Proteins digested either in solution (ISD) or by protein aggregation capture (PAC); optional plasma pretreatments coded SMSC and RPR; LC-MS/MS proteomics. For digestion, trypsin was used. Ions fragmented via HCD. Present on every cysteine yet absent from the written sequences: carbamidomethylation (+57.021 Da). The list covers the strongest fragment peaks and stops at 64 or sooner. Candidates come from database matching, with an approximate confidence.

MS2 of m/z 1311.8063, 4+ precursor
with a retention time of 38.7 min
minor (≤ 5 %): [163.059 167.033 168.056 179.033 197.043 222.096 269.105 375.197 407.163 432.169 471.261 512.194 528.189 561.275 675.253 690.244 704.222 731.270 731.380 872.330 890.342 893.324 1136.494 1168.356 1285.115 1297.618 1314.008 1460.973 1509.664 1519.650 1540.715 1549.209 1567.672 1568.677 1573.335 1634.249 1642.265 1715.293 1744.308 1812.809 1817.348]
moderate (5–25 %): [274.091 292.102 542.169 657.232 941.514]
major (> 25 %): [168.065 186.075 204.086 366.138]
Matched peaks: [(204.09, "HexNAc"), (366.14, "HexHexNAc"), (168.07, "HexNAc-2H2O"), (186.08, "HexNAc-H2O"), (274.09, "NeuAc-H2O"), (657.23, "HexHexNAcNeuAc"), (292.10, "NeuAc"), (941.51, "y9"), (528.19, "Hex2HexNAc"), (890.34, "b7"), (1642.27, "Y1++"), (561.28, "y5"), (269.11, "b2"), (872.33, "b7-H2O"), (675.25, "b5"), (1540.72, "Y0++"), (375.20, "y4"), (731.38, "y7"), (471.26, "y9++"), (432.17, "b3")]
Interpretation: MHYDQSQPPYYNVTAMNVPIAVWNGGK, glycosylated (about 2164 Da of glycan, composition uncertain)
Posterior probability: 0.90
Observed mass: 5243.196 Da